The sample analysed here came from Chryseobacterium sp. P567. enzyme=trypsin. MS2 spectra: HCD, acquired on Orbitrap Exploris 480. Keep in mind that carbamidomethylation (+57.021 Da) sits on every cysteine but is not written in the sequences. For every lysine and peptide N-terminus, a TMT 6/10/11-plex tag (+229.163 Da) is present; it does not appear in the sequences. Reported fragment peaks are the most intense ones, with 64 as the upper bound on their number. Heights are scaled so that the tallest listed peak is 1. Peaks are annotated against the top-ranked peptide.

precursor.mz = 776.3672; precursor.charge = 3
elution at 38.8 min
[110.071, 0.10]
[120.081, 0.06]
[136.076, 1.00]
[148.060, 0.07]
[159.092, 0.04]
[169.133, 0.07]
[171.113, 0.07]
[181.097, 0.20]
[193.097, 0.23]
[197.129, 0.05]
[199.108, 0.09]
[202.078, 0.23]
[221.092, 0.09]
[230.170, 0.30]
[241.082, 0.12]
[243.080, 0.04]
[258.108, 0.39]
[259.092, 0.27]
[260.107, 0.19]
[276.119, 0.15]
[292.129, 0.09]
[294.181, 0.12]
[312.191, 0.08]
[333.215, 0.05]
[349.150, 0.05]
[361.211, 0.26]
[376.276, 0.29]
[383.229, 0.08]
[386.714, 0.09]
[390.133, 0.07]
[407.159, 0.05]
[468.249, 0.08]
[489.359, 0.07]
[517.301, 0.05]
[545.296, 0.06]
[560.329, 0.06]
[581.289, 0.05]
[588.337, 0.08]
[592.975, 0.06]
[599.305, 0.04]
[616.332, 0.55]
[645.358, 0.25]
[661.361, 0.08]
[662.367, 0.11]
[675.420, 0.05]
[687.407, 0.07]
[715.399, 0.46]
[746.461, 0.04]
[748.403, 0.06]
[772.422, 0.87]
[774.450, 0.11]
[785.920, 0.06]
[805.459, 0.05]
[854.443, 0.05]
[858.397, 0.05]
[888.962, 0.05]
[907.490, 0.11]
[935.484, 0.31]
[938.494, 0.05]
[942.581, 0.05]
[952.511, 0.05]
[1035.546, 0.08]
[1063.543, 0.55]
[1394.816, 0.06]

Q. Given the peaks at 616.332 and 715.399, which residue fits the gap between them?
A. Measured gap 99.067 versus residue mass 99.068: a match to valine (V).

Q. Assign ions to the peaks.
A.
m/z 148.060: y1+ +E
m/z 276.119: y2+ +Q
m/z 407.159: y3+ +M
m/z 361.211: b1+ +M
m/z 545.296: b3+ +PS
m/z 616.332: b4+ +A
m/z 715.399: b5+ +V
m/z 772.422: b6+ +G
m/z 935.484: b7+ +Y
m/z 1063.543: b8+ +Q
m/z 258.108: y2-H2O+
m/z 259.092: y2-NH3+
m/z 390.133: y3-NH3+
m/z 333.215: a1+
m/z 517.301: a3+
m/z 588.337: a4+
m/z 687.407: a5+
m/z 907.490: a7+
m/z 1035.546: a8+
m/z 171.113: internal AV
m/z 181.097: internal PT-H2O
m/z 193.097: internal GY-CO
m/z 199.108: internal PT
m/z 221.092: internal GY
m/z 260.107: internal MQ
m/z 292.129: internal YQ
m/z 294.181: internal PTL-H2O
m/z 312.191: internal PTL
m/z 349.150: internal GYQ
m/z 383.229: internal PTLA
m/z 599.305: internal PTLASE
m/z 136.076: imm. Y
m/z 230.170: tag ion

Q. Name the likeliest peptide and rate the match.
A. MPSAVGYQPTLASEMGAMQE
P(correct): 99%
Also possible: none

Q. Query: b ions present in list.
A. b1, b3, b4, b5, b6, b7 and b8.